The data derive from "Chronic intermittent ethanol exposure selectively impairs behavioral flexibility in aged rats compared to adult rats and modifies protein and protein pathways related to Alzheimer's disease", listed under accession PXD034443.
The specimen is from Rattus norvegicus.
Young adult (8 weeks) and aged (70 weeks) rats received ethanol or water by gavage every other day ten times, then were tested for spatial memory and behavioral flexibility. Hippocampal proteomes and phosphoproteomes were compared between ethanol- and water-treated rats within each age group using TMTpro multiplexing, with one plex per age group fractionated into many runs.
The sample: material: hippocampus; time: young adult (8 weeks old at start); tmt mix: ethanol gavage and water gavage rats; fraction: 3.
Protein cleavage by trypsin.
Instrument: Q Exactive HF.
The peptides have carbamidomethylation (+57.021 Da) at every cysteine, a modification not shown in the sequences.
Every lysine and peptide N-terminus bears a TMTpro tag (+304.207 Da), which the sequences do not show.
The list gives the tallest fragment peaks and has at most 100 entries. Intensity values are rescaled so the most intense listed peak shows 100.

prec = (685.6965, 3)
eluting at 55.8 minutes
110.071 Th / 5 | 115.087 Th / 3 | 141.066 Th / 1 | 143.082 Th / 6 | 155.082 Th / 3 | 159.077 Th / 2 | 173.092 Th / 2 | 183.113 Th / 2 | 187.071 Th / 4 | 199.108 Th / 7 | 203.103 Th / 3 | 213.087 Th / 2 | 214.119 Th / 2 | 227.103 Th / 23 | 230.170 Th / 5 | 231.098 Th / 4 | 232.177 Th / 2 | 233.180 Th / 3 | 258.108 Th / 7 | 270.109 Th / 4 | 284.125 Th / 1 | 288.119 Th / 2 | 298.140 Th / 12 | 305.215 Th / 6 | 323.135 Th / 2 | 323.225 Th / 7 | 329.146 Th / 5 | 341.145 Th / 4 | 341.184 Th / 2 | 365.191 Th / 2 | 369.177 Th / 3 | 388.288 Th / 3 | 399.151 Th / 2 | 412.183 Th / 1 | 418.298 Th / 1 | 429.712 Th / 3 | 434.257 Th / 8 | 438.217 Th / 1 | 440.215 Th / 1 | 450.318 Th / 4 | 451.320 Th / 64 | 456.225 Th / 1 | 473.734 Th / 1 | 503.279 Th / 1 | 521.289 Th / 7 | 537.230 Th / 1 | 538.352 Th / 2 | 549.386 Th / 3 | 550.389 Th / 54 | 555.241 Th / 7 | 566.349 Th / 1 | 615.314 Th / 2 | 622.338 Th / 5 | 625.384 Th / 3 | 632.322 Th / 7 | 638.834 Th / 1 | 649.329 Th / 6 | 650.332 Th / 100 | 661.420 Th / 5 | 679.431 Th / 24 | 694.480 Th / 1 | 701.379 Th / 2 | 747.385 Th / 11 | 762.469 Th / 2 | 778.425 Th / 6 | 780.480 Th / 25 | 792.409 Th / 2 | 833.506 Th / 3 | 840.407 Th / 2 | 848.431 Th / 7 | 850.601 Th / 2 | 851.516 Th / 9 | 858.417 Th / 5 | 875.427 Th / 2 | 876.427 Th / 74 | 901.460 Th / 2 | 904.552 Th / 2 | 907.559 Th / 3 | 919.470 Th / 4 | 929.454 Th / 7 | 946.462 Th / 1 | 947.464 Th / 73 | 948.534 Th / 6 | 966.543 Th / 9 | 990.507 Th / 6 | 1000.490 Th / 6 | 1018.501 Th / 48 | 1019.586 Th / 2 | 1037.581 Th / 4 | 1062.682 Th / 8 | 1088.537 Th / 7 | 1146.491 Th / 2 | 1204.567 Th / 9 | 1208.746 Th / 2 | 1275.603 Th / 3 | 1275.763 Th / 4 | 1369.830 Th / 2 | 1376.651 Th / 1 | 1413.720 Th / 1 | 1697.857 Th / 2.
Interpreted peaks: 451.320 -> y1 +K | 550.389 -> y2 +V | 679.431 -> y3 +E | 780.480 -> y4 +T | 851.516 -> y5 +A | 966.543 -> y6 +D | 1037.581 -> y7 +A | 434.257 -> b1 +E | 521.289 -> b2 +S | 650.332 -> b3 +E | 747.385 -> b4 +P | 876.427 -> b5 +Q(deam) | 947.464 -> b6 +A | 1018.501 -> b7 +A | 1204.567 -> b9 +AD | 1275.603 -> b10 +A | 1376.651 -> b11 +T | 661.420 -> y3-18 | 762.469 -> y4-18 | 833.506 -> y5-18 | 948.534 -> y6-18 | 503.279 -> b2-18 | 632.322 -> b3-18 | 858.417 -> b5-18 | 929.454 -> b6-18 | 1000.490 -> b7-18 | 622.338 -> a3 | 848.431 -> a5 | 919.470 -> a6 | 990.507 -> a7 | 115.087 -> internal AA-28 | 143.082 -> internal AA | 155.082 -> internal AT-18 | 159.077 -> internal AD-28 | 173.092 -> internal AT | 187.071 -> internal AD | 199.108 -> internal EP-28 | 203.103 -> internal TE-28 | 213.087 -> internal TE-18 | 214.119 -> internal AAA | 227.103 -> internal EP | 231.098 -> internal TE | 258.108 -> internal AAD | 270.109 -> internal DAT-18 | 288.119 -> internal DAT | 298.140 -> internal PQ(deam)A | 329.146 -> internal AAAD | 369.177 -> internal PQ(deam)AA | 440.215 -> internal PQ(deam)AAA | 555.241 -> internal PQ(deam)AAAD | 305.215 -> cleaved tag
Leading candidate: ESEPQ(deam)AAADATEVK 0.99
Calculated mass: 2054.0665 Da | Explained intensity: 85% | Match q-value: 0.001 | From protein: Brain acid soluble protein 1 (Basp1, Q05175) | Position in protein: 39-52 | Neutral mass: 2054.068 Da